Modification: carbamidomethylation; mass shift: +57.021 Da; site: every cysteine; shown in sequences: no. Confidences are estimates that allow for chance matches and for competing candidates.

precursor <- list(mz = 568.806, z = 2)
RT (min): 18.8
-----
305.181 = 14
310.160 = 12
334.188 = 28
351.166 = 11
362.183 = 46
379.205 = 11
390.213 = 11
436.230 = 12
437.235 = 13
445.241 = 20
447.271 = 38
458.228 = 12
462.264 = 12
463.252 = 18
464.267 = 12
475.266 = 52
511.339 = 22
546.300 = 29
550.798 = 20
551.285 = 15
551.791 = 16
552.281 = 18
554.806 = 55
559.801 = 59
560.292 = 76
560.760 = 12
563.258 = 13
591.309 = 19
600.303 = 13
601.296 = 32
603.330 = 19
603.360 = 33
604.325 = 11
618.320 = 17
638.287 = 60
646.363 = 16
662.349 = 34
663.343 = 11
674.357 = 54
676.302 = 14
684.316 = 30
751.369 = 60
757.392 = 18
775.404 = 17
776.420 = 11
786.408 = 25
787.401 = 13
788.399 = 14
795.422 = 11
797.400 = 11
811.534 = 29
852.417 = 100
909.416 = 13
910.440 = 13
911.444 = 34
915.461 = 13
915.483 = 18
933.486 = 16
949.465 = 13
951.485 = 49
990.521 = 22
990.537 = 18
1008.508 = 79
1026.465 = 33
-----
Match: KGVTLSDNFR
Assignment confidence: 0.50
Next best: KGVTISDNFR [0.50]
These differ only by I and L, which have the same mass.
Ion assignments (top candidate): 436.230 = y3 | 638.287 = y5 | 751.369 = y6 | 852.417 = y7 | 951.485 = y8 | 1008.508 = y9 | 559.801 = prec-18^2 | 560.292 = prec-17^2

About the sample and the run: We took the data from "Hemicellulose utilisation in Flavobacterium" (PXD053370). Sample organism: Flavobacterium sp. F52. Conditions of this sample: strain: DSM2064 (UW101); material: whole cells; medium: minimal A medium with xyloglucan. Digestion was done with trypsin. The measurements were made on Orbitrap Fusion.